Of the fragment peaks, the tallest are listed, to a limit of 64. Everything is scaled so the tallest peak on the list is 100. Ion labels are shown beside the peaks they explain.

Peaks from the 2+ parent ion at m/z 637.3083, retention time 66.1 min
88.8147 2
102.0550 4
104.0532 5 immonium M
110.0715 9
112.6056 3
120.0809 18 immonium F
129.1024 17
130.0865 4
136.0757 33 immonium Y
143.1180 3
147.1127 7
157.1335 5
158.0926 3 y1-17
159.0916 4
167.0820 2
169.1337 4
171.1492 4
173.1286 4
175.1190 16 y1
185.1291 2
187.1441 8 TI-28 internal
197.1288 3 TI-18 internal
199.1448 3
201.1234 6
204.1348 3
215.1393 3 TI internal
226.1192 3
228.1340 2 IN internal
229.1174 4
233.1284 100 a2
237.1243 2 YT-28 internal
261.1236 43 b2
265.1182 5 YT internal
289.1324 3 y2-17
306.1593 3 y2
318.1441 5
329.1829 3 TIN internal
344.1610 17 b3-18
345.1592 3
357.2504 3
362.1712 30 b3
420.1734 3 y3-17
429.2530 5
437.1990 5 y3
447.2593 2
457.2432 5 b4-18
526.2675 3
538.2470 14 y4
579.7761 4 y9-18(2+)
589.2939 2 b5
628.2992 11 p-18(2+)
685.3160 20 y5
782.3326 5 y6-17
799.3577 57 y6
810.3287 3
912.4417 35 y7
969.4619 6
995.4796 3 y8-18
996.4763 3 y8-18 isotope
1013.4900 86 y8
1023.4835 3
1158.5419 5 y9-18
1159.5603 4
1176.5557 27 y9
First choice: PYTINFTMMR [almost certain, 99%]
Modified residues: none; Elemental formula: C57H88N14O15S2; Theoretical neutral mass: 1272.5995 Da; Mass error: +2.0 ppm; Intensity explained: 82%; Backbone bonds with an ion: 9 of 9; Termini: one end was not made by the enzyme

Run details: The sample comes from Maribacter sp. MAR_2009_72. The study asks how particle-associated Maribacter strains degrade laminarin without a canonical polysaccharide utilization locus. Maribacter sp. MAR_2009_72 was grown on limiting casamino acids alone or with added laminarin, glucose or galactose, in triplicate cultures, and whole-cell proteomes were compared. The digest was prepared with trypsin. Acquired on Q Exactive HF with HCD.